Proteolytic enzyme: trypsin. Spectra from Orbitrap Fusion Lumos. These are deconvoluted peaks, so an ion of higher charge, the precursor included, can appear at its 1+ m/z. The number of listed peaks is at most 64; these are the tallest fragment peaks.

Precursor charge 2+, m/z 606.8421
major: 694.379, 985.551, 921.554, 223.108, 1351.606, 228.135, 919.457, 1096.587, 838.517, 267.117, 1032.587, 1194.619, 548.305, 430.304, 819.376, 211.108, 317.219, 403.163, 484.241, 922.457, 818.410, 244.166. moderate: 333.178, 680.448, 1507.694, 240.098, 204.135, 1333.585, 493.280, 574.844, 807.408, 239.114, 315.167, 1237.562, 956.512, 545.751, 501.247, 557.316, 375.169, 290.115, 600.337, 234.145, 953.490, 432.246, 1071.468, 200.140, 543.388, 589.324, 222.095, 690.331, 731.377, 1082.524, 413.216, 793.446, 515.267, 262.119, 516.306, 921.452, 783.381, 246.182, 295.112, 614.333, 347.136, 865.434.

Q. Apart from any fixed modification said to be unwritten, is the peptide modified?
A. Yes, this peptide carries oxidation on M3.

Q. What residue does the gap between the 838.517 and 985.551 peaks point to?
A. The gap comes to 147.034. The residue that fits is methionine (M) with oxidation, residue mass 147.035.

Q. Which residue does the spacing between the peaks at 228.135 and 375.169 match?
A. The observed gap, 147.034, agrees with the residue mass of methionine (M) with oxidation, 147.035.

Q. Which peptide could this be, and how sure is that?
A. {"VQM[Oxidation]GTHILGIK": "99%"}

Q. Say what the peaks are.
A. 317.22 [y3] | 430.30 [y4] | 543.39 [y5] | 680.45 [y6] | 838.52 [y8] | 985.55 [y9] | 493.28 [y9^2] | 228.14 [b2] | 375.17 [b3] | 783.38 [b7] | 953.49 [b9] | 921.55 [y9-CH4SO] | 1096.59 [y10-NH3] | 548.31 [y10-H2O^2] | 211.11 [b2-NH3] | 200.14 [a2] | 574.84 [precursor-CH4SO^2]

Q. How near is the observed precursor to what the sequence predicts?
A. The calculated m/z equals 606.8421; accordingly, the error equals 0.0 ppm.

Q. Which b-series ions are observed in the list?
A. b2, b3, b7 and b9.

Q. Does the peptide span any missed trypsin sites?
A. There are none.